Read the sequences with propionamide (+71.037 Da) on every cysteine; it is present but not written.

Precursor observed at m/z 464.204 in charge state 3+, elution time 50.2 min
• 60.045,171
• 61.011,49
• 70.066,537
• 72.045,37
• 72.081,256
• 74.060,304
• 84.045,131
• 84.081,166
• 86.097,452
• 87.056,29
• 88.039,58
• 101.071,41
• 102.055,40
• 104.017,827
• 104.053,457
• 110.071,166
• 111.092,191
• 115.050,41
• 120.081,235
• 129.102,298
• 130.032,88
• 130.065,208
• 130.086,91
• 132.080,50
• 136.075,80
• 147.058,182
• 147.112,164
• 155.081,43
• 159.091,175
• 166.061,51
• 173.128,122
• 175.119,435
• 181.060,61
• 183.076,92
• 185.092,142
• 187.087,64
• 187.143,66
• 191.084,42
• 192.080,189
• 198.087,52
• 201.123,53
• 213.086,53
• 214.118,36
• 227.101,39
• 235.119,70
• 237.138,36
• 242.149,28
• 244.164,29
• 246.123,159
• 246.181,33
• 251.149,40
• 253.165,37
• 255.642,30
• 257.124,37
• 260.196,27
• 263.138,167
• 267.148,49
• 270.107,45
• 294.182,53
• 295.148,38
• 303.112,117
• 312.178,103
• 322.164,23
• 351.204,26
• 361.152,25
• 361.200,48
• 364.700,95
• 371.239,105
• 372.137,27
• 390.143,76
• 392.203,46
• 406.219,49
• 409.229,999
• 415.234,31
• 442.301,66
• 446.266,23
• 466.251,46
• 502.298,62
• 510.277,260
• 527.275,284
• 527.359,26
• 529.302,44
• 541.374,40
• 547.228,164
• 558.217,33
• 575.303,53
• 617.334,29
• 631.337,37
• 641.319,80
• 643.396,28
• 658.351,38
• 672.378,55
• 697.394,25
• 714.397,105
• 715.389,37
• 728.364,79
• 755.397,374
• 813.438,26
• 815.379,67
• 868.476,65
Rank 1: CQSWSSMTPHR
How sure: secure, 99%
Other contenders: none close
Mods: only the fixed ones | Intensity explained: 38% | Cleavages seen: 8 of 10 | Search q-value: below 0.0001 | Precursor neutral mass: 1389.590 Da | Order taken from the database: C1-Q2
What each peak is:
175.119	y(1)+
312.178	y(2)+
409.229	y(3)+
510.277	y(4)+
255.642	y(4)++
641.319	y(5)+
815.379	y(7)+
303.112	b(2)+
390.143	b(3)+
295.148	y(2)-NH3+
392.203	y(3)-NH3+
372.137	b(3)-H2O+
558.217	b(4)-H2O+
147.058	a(1)+
361.152	internal SWS
60.045	Imm-S
70.066	Imm-P
74.060	Imm-T
84.045	Imm-Q-NH3
101.071	Imm-Q
104.053	Imm-M
110.071	Imm-H
159.091	Imm-W

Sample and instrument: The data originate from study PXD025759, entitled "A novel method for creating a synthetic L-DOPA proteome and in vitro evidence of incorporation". This one is from Homo sapiens. The sample: strain: SH-SY5Y; material: cell lysate tryptic digest (pooled, untreated cells); treatment: none (unconverted control digest); dose: none. enzyme=trypsin. Instrument | Q Exactive.